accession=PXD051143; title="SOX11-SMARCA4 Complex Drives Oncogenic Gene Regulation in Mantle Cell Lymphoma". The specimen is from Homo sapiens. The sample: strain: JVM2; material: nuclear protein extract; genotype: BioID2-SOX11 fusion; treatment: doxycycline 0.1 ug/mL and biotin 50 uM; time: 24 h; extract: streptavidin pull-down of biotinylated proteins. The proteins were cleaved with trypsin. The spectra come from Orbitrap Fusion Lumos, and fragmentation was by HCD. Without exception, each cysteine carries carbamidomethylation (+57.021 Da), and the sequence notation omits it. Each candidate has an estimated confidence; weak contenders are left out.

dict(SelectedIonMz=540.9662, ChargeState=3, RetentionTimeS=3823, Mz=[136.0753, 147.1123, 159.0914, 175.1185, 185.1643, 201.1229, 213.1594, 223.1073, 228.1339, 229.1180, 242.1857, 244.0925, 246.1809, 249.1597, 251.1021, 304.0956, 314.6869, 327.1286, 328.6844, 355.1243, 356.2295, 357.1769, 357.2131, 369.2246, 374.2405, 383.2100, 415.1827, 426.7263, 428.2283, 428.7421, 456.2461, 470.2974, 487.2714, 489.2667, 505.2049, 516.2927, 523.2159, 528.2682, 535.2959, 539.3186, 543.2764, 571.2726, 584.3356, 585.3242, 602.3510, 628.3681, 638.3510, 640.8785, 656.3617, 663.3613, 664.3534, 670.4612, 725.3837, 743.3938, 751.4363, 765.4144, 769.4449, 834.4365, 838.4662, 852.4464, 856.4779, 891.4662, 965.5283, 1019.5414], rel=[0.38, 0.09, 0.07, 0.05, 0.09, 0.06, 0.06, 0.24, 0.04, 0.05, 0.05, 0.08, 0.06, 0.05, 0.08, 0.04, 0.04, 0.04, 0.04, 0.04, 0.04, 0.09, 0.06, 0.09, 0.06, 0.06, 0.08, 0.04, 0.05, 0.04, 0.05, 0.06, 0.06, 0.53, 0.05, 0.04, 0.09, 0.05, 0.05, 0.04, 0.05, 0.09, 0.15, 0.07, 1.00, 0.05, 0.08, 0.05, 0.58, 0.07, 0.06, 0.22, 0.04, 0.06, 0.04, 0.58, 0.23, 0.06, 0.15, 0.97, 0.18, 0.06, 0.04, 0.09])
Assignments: 147.1123 y1, 246.1809 y2, 374.2405 y3, 489.2667 y4, 602.3510 y5, 765.4144 y6, 383.2100 y6++, 852.4464 y7, 426.7263 y7++, 965.5283 y8, 242.1857 b2, 470.2974 b4, 585.3242 b5, 656.3617 b6, 328.6844 b6++, 769.4449 b7, 856.4779 b8, 428.7421 b8++, 1019.5414 b9, 356.2295 y3-H2O, 357.2131 y3-NH3, 584.3356 y5-H2O, 834.4365 y7-H2O, 638.3510 b6-H2O, 751.4363 b7-H2O, 838.4662 b8-H2O, 628.3681 a6, 535.2959 precursor-NH3+++, 201.1229 internal LS, 223.1073 internal SY-CO, 228.1339 internal QV, 229.1180 internal VE, 244.0925 internal DQ, 251.1021 internal SY, 357.1769 internal LDQ, 415.1827 internal VEDA, 456.2461 internal LDQV, 136.0753 Y immonium
Possible sequences:
1. LKVEDALSYLDQVK: very strong
Precursor error: -0.2 ppm
Share of listed intensity explained: 80%
Backbone bonds with an ion: 11 of 13
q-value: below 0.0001
Measured neutral mass: 1619.877 Da